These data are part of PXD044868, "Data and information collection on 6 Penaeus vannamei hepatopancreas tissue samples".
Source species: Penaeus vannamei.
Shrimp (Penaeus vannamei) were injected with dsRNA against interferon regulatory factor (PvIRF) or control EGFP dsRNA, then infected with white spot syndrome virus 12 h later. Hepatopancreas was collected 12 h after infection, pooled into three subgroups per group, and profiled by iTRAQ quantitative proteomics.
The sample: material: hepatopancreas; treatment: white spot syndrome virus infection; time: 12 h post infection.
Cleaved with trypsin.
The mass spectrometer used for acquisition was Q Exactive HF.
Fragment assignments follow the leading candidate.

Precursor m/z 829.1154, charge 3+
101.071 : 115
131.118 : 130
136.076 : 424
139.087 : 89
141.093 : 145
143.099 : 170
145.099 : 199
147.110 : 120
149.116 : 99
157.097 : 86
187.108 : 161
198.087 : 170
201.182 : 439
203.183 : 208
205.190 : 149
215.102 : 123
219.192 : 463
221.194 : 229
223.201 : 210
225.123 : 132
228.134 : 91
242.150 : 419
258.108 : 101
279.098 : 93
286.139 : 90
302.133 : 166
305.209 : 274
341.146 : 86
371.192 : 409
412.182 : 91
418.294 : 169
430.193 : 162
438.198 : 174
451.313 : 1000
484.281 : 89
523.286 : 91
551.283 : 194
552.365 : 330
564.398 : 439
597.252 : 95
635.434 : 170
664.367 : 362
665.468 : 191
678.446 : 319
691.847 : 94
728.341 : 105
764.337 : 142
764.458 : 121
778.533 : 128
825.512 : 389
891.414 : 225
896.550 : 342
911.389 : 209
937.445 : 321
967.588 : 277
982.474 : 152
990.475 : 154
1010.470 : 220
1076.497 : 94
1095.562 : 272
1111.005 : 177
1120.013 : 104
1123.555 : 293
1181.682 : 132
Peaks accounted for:
y2: 564.40
immonium Y: 136.08
b2: 242.15
b3: 371.19
y4: 825.51
y5: 896.55
y3: 678.45
y6: 967.59
b7: 891.41
internal SVD: 302.13
internal QSVD: 430.19
b8: 990.48
y8: 1181.68
b2-NH3: 225.12
immonium Q: 101.07
b6: 728.34
internal DVA: 286.14
b4: 484.28
Leading candidate: IQEIEDYVQSVDVAAFNK[+304.2054]I
ID confidence: very strong, 99%
Alternative assignments: -
PTMs: an iTRAQ 8-plex tag on K18
Mass error: +7.6 ppm
Share of listed intensity explained: 33%
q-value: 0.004
Observed mass: 2484.324 Da
Order taken from the database: I1-Q2, E5-D6, Q9-V11, D12-V13, K18-I19